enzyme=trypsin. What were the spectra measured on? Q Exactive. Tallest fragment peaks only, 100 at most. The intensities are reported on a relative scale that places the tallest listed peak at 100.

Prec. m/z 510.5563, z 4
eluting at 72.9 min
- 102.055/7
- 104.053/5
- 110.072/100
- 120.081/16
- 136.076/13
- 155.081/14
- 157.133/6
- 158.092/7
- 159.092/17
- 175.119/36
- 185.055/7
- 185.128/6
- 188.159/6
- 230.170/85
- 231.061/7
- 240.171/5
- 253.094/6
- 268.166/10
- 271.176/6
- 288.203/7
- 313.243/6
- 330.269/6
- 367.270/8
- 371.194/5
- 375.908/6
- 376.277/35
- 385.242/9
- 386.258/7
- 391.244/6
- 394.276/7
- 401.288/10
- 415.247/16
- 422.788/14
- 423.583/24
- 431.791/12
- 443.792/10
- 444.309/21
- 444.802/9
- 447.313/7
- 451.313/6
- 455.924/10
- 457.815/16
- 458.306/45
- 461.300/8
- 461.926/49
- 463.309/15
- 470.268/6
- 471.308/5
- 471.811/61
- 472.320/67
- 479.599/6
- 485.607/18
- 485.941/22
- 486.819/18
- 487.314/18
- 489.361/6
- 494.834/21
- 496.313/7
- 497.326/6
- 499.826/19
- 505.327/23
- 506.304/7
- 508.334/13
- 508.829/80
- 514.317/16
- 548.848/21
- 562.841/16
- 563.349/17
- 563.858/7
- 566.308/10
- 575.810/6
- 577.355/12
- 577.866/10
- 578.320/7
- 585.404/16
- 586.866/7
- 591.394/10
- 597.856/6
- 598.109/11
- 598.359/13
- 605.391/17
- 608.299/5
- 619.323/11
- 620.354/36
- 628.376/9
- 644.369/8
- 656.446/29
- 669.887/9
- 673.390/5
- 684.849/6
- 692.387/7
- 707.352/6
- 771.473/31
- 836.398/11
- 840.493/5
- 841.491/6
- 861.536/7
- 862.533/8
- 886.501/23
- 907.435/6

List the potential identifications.
[TMT6plex]-SLK[TMT6plex]GATHN[Deamidated]DALAILR
Certainty: 99%

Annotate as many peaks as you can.
* 175.119 = y1
* 288.203 = y2
* 401.288 = y3
* 472.320 = y4
* 585.404 = y5
* 656.446 = y6
* 771.473 = y7
* 886.501 = y8
* 394.276 = b3^2
* 422.788 = b4^2
* 458.306 = b5^2
* 508.829 = b6^2
* 577.355 = b7^2
* 385.242 = b7^3
* 423.583 = b8^3
* 692.387 = b9^2
* 461.926 = b9^3
* 485.607 = b10^3
* 158.092 = y1-NH3
* 271.176 = y2-NH3
* 499.826 = b6-H2O^2
* 506.304 = prec-NH3^4
* 371.194 = int(DALA)
* 110.072 = H immonium
* 230.170 = whole tag
* 485.941 = b10^3 iso1